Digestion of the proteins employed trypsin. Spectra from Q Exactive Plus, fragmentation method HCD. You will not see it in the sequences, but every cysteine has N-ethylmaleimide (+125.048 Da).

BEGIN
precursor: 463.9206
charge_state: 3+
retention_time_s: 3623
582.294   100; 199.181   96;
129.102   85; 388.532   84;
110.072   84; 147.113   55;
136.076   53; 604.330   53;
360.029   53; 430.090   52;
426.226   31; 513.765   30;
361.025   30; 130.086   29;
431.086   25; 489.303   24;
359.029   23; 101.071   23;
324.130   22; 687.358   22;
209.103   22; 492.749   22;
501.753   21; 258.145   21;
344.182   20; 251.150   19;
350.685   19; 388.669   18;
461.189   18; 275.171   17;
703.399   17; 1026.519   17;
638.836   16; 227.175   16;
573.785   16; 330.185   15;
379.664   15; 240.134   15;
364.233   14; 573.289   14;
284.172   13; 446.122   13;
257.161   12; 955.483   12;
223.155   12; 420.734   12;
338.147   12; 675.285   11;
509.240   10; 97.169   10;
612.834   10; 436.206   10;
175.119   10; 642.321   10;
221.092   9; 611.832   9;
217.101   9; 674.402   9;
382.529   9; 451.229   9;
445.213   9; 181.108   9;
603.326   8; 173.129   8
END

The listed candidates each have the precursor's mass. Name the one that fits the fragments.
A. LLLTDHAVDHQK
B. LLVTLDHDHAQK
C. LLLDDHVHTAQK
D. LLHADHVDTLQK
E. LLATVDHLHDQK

Choice D (LLHADHVDTLQK). Matched b and y ions stand at 5 for A, 5 for B, 5 for C, 17 for D and 5 for E.

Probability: 99%
Matched peaks: 101.071 Imm-Q | 110.072 Imm-H | 129.102 y1-H2O | 130.086 y1-NH3 | 147.113 y1 | 181.108 internal-HA-CO | 199.181 a2 | 209.103 internal-HA | 223.155 internal-LH-CO | 227.175 b2 | 251.150 internal-LH | 257.161 y2-H2O | 258.145 y2-NH3 | 275.171 y2 | 324.130 internal-HAD | 344.182 b6²⁺ | 364.233 b3 | 388.532 y10³⁺ | 420.734 y7²⁺ | 426.226 y11³⁺ | 451.229 b8²⁺ | 461.189 internal-HADH | 489.303 y4 | 492.749 b9-H2O²⁺ | 501.753 b9²⁺ | 513.765 y9²⁺ | 573.289 y10-H2O²⁺ | 573.785 y10-NH3²⁺ | 582.294 y10²⁺ | 604.330 y5 | 638.836 y11²⁺ | 687.358 b6 | 703.399 y6 | 955.483 y8 | 1026.519 y9